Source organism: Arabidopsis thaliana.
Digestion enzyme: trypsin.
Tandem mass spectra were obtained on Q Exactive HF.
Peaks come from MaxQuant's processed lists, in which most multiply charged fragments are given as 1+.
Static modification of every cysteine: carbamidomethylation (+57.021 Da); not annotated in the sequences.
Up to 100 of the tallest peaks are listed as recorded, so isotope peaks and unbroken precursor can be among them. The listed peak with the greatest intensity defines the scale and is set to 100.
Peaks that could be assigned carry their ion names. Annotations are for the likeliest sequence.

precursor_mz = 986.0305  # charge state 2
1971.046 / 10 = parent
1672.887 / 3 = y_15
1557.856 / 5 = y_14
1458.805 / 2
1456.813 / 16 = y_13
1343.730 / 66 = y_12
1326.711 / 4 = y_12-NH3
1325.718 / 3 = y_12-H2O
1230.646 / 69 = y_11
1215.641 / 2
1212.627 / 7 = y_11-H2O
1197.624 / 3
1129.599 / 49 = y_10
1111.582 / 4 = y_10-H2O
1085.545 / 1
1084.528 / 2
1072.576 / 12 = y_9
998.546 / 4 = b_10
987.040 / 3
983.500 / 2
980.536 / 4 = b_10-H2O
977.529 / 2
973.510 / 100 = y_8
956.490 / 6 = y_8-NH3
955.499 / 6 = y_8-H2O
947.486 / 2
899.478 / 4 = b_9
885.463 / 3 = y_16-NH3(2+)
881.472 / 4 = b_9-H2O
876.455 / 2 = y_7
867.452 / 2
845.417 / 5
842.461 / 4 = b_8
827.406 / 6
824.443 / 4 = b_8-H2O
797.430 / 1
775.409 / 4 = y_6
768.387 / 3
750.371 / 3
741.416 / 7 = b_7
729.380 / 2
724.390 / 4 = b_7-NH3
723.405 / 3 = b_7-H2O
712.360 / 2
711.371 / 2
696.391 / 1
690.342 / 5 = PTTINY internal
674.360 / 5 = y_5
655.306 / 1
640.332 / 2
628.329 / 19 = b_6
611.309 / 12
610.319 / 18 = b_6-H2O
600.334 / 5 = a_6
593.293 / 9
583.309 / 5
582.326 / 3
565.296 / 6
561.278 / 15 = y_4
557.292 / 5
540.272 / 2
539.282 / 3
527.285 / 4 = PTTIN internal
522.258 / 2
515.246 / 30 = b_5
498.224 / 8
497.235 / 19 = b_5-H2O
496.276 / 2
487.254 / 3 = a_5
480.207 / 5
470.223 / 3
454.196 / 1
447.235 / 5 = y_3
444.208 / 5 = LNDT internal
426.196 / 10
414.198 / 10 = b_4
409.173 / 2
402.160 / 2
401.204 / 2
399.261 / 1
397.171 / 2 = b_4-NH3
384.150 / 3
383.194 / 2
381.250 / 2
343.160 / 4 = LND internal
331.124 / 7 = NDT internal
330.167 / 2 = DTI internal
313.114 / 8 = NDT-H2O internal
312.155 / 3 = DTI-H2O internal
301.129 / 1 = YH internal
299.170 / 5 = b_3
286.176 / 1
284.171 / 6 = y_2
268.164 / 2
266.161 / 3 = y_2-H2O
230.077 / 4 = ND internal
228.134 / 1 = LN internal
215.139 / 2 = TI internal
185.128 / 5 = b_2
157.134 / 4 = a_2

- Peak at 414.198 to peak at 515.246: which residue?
  The residue mass of threonine (T) is 101.048, which matches the gap of 101.048.

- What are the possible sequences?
  * ALNDTIITGVPTTINYHK: 99%